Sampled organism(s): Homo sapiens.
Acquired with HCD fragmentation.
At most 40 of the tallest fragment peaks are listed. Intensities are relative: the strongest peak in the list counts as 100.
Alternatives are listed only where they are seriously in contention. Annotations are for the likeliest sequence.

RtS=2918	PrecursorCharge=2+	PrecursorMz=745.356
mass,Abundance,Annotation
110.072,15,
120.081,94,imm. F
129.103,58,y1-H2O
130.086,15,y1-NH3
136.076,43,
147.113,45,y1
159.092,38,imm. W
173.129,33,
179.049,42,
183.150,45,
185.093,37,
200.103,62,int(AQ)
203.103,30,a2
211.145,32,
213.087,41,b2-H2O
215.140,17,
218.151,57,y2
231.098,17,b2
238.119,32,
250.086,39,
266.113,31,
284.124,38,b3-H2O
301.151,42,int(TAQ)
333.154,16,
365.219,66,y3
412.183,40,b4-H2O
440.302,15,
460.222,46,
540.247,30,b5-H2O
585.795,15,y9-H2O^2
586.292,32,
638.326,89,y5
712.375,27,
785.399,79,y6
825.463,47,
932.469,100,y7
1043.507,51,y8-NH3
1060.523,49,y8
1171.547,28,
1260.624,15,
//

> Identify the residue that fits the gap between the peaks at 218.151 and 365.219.
With a residue mass of 147.068, phenylalanine (F) matches the gap of 147.068.

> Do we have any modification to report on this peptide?
Modifications to report: none.

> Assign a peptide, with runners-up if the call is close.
{"ETAQQFFSWFAK": 0.99}

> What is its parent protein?
Conserved oligomeric Golgi complex subunit 3 (COG3, Q96JB2), residues 103 to 114.

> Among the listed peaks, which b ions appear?
b2.

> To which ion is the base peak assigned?
m/z 932.469 is due to y7, that is, the last 7 residues (FFSWFAK), charge 1+.